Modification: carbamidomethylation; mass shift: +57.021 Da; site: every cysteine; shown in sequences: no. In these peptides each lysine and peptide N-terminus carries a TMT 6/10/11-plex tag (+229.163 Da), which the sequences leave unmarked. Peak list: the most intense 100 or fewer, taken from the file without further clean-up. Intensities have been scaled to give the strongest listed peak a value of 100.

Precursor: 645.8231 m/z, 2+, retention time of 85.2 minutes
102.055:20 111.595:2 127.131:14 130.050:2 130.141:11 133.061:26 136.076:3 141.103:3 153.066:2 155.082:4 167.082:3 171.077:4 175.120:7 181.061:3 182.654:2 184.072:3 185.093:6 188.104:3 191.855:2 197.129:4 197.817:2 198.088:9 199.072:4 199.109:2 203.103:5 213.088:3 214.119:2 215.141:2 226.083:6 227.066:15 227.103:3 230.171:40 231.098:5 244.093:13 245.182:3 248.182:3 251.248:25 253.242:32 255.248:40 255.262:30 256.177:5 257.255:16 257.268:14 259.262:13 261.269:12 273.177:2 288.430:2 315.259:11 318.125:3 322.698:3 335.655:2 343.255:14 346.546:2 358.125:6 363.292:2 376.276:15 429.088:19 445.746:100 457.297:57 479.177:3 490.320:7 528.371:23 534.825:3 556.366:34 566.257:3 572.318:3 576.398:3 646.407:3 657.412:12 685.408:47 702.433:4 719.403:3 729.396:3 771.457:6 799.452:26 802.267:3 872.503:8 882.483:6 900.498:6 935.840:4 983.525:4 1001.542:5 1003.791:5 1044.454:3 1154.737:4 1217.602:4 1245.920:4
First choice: INVENTEEN - 99%
Modifications: only the fixed ones
Precursor mass error: +1.1 ppm
Matched intensity: 41%
Backbone bonds with an ion: 7 of 8
Specificity: one end was not made by the enzyme
Residues the ladder does not order: none
Annotated peaks: 102.055 E immonium | 127.131 reporter | 130.141 reporter | 133.061 y1 | 230.171 cleaved tag | 244.093 y2-H2O | 315.259 a1 | 343.255 b1 | 457.297 b2 | 528.371 a3 | 556.366 b3 | 657.412 a4 | 685.408 b4 | 771.457 a5 | 799.452 b5 | 872.503 a6 | 882.483 b6-H2O | 900.498 b6

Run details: Source organism: Cyprinodon variegatus. Recorded for this sample: run type: fraction series; material: liver; sex: male; TMT mix: 5 ethinyl estradiol 100 ng/L pools and 5 solvent control (DMSO) pools; time: 7 days exposure. Cleaved with trypsin. Recorded on LTQ Orbitrap Elite.